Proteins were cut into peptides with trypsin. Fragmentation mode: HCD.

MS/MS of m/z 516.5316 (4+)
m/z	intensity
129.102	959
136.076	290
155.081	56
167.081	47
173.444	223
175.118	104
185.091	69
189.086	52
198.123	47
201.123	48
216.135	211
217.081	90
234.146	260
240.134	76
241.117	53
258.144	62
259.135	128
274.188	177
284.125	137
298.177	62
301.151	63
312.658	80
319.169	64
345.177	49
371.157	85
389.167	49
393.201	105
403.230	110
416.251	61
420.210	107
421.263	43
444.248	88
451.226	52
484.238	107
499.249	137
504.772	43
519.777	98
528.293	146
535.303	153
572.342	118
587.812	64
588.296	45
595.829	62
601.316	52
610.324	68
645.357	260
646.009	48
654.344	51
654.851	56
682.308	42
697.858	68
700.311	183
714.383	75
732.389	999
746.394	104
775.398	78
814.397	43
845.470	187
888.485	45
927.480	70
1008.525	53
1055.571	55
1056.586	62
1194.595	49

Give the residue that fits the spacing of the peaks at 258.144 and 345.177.
The step is 87.033; serine (S) has residue mass 87.032 and matches it.

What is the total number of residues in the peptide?
Peptide length = 19 residues.

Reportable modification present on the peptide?
No, nothing to report.

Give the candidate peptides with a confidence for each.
{"KESVKPSLADYLSKPGESK": "99%"}

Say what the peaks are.
- y1-H2O, 129.102
- imm. Y, 136.076
- internal PG, 155.081
- internal PS-H2O, 167.081
- internal PS, 185.091
- internal ES-CO, 189.086
- internal SL, 201.123
- y2-H2O, 216.135
- internal ES, 217.081
- y2, 234.146
- b2-H2O, 240.134
- b2-NH3, 241.117
- b2, 258.144
- y5++, 259.135
- internal PGE, 284.125
- internal PSL, 298.177
- b3, 345.177
- internal PGES, 371.157
- a4, 416.251
- y4, 420.210
- b4, 444.248
- internal PSLAD, 484.238
- y5-H2O, 499.249
- y9++, 504.772
- b10-NH3++, 519.777
- b10++, 528.293
- b5, 572.342
- b11-NH3++, 601.316
- y6, 645.357
- y12++, 654.344
- y12++ iso1, 654.851
- y13++, 697.858
- y7-H2O, 714.383
- y7, 732.389
- y14++, 746.394
- y8, 845.470
- y9, 1008.525
- b10, 1055.571
- y11, 1194.595

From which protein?
Tudor domain-containing protein 6 (Tdrd6, F2Z429), residues 1190 to 1208.

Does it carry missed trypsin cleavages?
1, namely after K1.

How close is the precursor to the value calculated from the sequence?
Error in ppm: +1.3 (calculated m/z 516.5309).